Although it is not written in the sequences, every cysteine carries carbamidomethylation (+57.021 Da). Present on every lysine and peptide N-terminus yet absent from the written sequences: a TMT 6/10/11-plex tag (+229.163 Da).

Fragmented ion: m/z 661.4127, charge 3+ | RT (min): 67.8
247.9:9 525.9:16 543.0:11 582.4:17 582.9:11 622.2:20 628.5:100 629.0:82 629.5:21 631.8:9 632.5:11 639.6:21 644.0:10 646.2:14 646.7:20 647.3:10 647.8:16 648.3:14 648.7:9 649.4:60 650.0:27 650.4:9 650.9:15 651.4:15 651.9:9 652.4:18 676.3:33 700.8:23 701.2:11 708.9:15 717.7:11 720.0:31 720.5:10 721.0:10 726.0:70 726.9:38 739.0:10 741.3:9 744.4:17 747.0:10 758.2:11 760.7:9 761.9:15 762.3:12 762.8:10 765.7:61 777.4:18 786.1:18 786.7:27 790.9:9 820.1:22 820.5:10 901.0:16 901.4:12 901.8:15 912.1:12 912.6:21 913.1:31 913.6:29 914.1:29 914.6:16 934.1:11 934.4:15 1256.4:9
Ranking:
1. IAEAATLKPPPFLR	fairly high
Modifications: only the fixed ones
Elemental formula: C88[13C]8H158N20[15N]2O22
Precursor error: +1.6 ppm
Matched intensity: 35%
Bonds covered: 6 of 13
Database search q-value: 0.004
Order taken from the database: A2-E3, L7-K8, P10-R14
Assigned peaks: 628.5 (b8++) | 629.0 (y5) | 726.0 (y6 or b10++) | 765.7 (b11-H2O++ or b11-NH3++) | 649.4 (y9++) | 720.0 (y11++) | 820.1 (y13++) | 786.1 (b6) | 543.0 (b3) | 1256.4 (b8)

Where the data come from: Sample source (organism): Homo sapiens. Lens capsule and aqueous humor from cataract surgery patients with exfoliation syndrome or exfoliation glaucoma were compared with cataract controls using TMT proteomics. The aim was to define the composition of exfoliation material and find biomarkers. Recorded for this sample: material: lens capsule; fraction: 40% acetonitrile elution step. The digesting enzyme was trypsin. Fragment spectra were generated by CID and measured on Orbitrap Fusion. Expect fragment mass errors of up to 0.5 m/z.